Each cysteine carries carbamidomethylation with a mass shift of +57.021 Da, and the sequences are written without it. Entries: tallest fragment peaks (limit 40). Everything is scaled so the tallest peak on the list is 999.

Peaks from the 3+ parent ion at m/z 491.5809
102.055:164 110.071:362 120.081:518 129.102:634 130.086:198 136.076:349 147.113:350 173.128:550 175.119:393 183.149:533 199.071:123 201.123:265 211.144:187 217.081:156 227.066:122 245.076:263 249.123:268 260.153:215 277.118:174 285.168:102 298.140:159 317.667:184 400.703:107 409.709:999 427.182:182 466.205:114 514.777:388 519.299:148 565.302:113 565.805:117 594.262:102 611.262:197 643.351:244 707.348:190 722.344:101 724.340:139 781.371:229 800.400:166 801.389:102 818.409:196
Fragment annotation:
* 102.055 = a1
* 175.119 = y1
* 217.081 = a2
* 227.066 = b2-H2O
* 245.076 = b2
* 260.153 = y4^2+
* 317.667 = y5^2+
* 400.703 = y7-H2O^2+
* 409.709 = y7^2+
* 427.182 = b4-H2O
* 514.777 = y9^2+
* 519.299 = y4
* 565.302 = y10^2+
* 565.805 = y10^2+ 13C
* 800.400 = y7-H2O
* 801.389 = y7-NH3
* 818.409 = y7
ID: EDVTPIPSDSTRR
Assignment confidence: very high, 99%
Mods: none
Chemical formula: C60H101N19O24
Calculated mass: 1471.7267 Da
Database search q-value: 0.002
Order taken from the database: E1-D2, P5-I6, P7-S8, S10-R12

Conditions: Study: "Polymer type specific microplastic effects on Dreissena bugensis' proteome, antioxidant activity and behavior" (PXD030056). Species: Dreissena rostriformis bugensis. Digestion: trypsin. Note that the instrument was Q Exactive HF-X.